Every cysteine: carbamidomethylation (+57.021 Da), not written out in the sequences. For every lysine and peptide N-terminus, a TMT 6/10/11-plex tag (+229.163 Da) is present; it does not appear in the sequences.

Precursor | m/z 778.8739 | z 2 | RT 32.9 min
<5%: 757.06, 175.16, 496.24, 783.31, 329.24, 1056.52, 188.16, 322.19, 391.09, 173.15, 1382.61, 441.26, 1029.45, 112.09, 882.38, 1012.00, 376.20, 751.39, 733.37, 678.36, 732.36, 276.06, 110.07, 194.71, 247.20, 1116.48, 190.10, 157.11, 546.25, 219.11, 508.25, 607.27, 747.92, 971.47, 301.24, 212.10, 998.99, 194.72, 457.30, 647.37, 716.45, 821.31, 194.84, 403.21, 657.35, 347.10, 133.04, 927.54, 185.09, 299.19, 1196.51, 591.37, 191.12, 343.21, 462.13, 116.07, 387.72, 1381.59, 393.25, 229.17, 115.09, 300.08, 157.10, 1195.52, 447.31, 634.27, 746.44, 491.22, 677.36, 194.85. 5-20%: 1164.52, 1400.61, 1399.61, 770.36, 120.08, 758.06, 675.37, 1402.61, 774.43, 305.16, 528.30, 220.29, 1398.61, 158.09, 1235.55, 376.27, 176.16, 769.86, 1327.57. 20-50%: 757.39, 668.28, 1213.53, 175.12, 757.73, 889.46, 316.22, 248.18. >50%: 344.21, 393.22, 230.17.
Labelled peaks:
m/z 175.12: y1 +R
m/z 322.19: y2 +F
m/z 393.22: y3 +A
m/z 508.25: y4 +D
m/z 668.28: y5 +C
m/z 783.31: y6 +D
m/z 882.38: y7 +V
m/z 1029.45: y8 +F
m/z 1116.48: y9 +S
m/z 1213.53: y10 +P
m/z 607.27: y10^2
m/z 344.21: b1 +N
m/z 441.26: b2 +P
m/z 528.30: b3 +S
m/z 675.37: b4 +F
m/z 774.43: b5 +V
m/z 889.46: b6 +D
m/z 1164.52: b8 +CD
m/z 1235.55: b9 +A
m/z 1382.61: b10 +F
m/z 157.11: y1-H2O
m/z 158.09: y1-NH3
m/z 305.16: y2-NH3
m/z 376.20: y3-NH3
m/z 491.22: y4-NH3
m/z 1195.52: y10-H2O
m/z 1196.51: y10-NH3
m/z 657.35: b4-H2O
m/z 316.22: a1
m/z 647.37: a4
m/z 746.44: a5
m/z 770.36: p-NH3^2
m/z 157.10: internal-PS-CO
m/z 185.09: internal-PS
m/z 191.12: internal-AF-CO
m/z 219.11: internal-AF
m/z 276.06: internal-DC
m/z 347.10: internal-CDA
m/z 391.09: internal-DCD
m/z 462.13: internal-DCDA
m/z 546.25: internal-PSFVD
m/z 112.09: R-NH3 immonium
m/z 120.08: F immonium
m/z 133.04: C(cam) immonium
m/z 230.17: cleaved tag
Top hit: NPSFVDCDAFR
Match confidence: 0.99
Modified residues: only the fixed ones | Chemical formula: C65[13C]4H102N17[15N]O21S | Monoisotopic mass: 1555.7292 Da | Matched intensity: 65% | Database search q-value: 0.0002 | Measured neutral mass: 1555.733 Da | Order not shown by the fragments: none

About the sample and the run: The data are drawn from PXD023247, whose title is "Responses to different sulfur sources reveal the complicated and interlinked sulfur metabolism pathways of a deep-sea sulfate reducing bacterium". Organism(s): Oceanidesulfovibrio marinus. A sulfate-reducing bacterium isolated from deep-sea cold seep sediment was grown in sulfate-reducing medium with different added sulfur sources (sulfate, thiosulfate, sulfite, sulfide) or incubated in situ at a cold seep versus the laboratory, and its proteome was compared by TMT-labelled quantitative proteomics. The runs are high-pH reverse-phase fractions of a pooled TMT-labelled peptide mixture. Sample details: run type: fraction series; strain: CS1; material: cells. Digestion enzyme: trypsin. Fragment spectra were generated by HCD and measured on Q Exactive Plus.